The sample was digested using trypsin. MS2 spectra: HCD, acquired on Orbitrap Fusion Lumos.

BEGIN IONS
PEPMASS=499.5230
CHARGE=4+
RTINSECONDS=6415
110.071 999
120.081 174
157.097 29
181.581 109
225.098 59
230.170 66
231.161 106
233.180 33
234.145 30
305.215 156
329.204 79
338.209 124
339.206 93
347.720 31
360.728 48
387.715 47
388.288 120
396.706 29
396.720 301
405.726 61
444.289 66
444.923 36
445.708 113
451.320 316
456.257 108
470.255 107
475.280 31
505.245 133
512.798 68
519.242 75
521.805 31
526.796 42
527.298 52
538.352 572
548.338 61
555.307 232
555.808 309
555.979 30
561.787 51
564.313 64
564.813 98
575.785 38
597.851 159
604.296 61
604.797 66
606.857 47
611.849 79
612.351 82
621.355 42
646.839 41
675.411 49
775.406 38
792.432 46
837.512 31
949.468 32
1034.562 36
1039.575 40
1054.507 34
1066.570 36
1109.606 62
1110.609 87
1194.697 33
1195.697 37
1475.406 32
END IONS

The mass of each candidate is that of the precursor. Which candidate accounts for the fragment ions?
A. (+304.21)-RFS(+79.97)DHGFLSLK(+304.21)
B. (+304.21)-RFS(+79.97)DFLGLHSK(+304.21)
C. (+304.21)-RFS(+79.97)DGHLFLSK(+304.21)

The answer is B. Matched ions (b and y): 3 for A, 9 for B and 4 for C.

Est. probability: 0.99
Peak labels: 110.071 = H immonium, 120.081 = F immonium, 225.098 = int HS, 231.161 = b1²⁺, 305.215 = cleaved tag, 329.204 = y3-H2O²⁺, 338.209 = y3²⁺, 339.206 = b3-H3PO4²⁺, 396.720 = b4-H3PO4²⁺, 445.708 = b4²⁺, 451.320 = y1, 470.255 = b5-H3PO4²⁺, 519.242 = b5²⁺, 526.796 = b6-H3PO4²⁺, 527.298 = b6-H3PO4²⁺ iso1, 538.352 = y2, 555.307 = b7-H3PO4²⁺, 555.808 = b7-H3PO4²⁺ iso1, 575.785 = b6²⁺, 604.296 = b7²⁺, 604.797 = b7²⁺ iso1, 611.849 = b8-H3PO4²⁺, 612.351 = b8-H3PO4²⁺ iso1, 675.411 = y3, 792.432 = b4-H3PO4, 1109.606 = b7-H3PO4